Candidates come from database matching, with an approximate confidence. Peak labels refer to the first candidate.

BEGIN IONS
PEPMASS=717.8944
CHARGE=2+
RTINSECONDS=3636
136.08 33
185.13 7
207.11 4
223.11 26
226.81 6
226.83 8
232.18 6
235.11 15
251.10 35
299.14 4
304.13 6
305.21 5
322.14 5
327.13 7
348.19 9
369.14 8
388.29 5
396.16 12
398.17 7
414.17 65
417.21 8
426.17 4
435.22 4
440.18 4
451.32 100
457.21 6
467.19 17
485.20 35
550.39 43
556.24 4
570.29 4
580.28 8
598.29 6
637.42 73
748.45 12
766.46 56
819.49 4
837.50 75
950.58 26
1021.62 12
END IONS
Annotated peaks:
- y1+, 451.32
- y2+, 550.39
- y3+, 637.42
- y4+, 766.46
- y5+, 837.50
- y6+, 950.58
- y7+, 1021.62
- b2+, 251.10
- b3+, 414.17
- b4+, 485.20
- b5+, 598.29
- y4-H2O+, 748.45
- y5-H2O+, 819.49
- b3-H2O+, 396.16
- b4-H2O+, 467.19
- b5-H2O+, 580.28
- a2+, 223.11
- a4+, 457.21
- a5+, 570.29
- internal AL, 185.13
- internal YA-CO, 207.11
- internal YA, 235.11
- internal YY-CO, 299.14
- internal YY, 327.13
- internal YAL, 348.19
- internal YYA, 398.17
- imm(Y), 136.08
- tag ion, 305.21
Possible peptides:
1) SYYALAESVK[TMTpro] 99%
Modified residues: a TMTpro tag on K10
Monoisotopic mass: 1433.7727 Da
Precursor mass error: +1.1 ppm
Intensity explained: 91%
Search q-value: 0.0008

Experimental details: Proteolysis was carried out with trypsin. Measurements were performed with Orbitrap Fusion Lumos as the instrument.